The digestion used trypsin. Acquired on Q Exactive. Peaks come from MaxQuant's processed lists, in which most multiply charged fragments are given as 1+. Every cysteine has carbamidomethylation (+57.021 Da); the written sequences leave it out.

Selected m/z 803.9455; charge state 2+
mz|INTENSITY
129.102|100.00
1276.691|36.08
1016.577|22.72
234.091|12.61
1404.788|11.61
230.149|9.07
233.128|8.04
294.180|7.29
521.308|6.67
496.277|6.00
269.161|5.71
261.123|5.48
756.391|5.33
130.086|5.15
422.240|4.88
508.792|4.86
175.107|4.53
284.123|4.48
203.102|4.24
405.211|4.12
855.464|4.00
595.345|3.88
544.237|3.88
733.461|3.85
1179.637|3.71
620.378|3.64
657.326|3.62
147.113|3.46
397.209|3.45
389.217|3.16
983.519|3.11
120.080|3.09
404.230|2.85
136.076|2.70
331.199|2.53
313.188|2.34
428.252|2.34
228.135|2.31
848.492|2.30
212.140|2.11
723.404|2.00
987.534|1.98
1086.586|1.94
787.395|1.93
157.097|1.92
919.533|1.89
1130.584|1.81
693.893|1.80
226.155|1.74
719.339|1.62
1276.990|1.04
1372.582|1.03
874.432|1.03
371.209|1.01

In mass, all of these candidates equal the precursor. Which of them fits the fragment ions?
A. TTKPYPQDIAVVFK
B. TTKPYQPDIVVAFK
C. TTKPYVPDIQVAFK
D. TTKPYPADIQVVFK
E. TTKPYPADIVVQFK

Candidate E.

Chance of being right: 99%
Peak labels:
* 147.113 = y1+
* 294.180 = y2+
* 422.240 = y3+
* 521.308 = y4+
* 620.378 = y5+
* 733.461 = y6+
* 848.492 = y7+
* 919.533 = y8+
* 1016.577 = y9+
* 508.792 = y9++
* 1179.637 = y10+
* 1276.691 = y11+
* 1404.788 = y12+
* 203.102 = b2+
* 331.199 = b3+
* 428.252 = b4+
* 874.432 = b8+
* 1086.586 = b10+
* 129.102 = y1-H2O+
* 130.086 = y1-NH3+
* 404.230 = y3-H2O+
* 405.211 = y3-NH3+
* 693.893 = y12-H2O++
* 313.188 = b3-H2O+
* 175.107 = a2+
* 212.140 = internal TK-H2O
* 226.155 = internal KP
* 228.135 = internal VQ
* 230.149 = internal TK
* 233.128 = internal PY-CO
* 261.123 = internal PY
* 284.123 = internal PAD
* 389.217 = internal KPY
* 397.209 = internal PADI
* 496.277 = internal PADIV
* 544.237 = internal PYPAD
* 595.345 = internal PADIVV
* 657.326 = internal PYPADI
* 120.080 = imm F
* 136.076 = imm Y